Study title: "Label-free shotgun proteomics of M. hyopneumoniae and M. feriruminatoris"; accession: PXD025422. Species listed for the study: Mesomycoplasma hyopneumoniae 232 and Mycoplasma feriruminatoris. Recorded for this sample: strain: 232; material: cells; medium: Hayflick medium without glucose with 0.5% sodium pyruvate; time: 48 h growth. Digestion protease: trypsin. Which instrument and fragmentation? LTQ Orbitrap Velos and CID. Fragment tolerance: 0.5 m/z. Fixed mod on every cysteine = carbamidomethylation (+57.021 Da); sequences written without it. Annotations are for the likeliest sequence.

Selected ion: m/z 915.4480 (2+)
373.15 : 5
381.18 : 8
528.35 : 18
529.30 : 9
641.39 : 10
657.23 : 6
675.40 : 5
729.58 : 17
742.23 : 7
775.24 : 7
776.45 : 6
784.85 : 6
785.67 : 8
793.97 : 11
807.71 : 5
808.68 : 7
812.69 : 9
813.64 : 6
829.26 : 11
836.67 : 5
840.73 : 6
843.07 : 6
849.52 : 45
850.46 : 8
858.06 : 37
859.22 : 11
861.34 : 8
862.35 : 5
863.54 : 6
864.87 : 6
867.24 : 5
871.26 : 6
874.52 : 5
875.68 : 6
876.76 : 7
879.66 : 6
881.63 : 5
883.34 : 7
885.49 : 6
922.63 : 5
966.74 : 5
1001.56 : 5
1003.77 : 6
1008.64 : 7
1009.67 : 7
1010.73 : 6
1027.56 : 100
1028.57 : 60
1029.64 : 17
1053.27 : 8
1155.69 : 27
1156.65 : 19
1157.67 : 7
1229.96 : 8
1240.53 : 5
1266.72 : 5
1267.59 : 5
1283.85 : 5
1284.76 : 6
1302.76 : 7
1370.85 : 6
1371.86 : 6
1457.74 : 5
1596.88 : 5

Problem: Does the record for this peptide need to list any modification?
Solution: No modification to report.

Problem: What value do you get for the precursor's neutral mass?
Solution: 1828.881 Da, the result of (m/z minus 1.00728) times 2.

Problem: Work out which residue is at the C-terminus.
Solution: K, that is, lysine.

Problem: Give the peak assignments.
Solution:
* 373.15 = b3
* 381.18 = y3
* 528.35 = y4
* 641.39 = y5
* 657.23 = b6-H2O
* 675.40 = b6
* 729.58 = y13++
* 793.97 = y14++
* 858.06 = y15++
* 883.34 = b8-NH3
* 1001.56 = b9
* 1027.56 = y9
* 1028.57 = y9 13C
* 1155.69 = y10
* 1156.65 = y10 13C
* 1266.72 = y11-NH3
* 1267.59 = y11-NH3 13C
* 1283.85 = y11
* 1284.76 = b12-H2O
* 1302.76 = b12
* 1370.85 = y12
* 1371.86 = y12 13C
* 1457.74 = y13
* 1596.88 = b14

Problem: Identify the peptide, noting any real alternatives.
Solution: DQESSQKPTSTIFFSK
Probability: 99%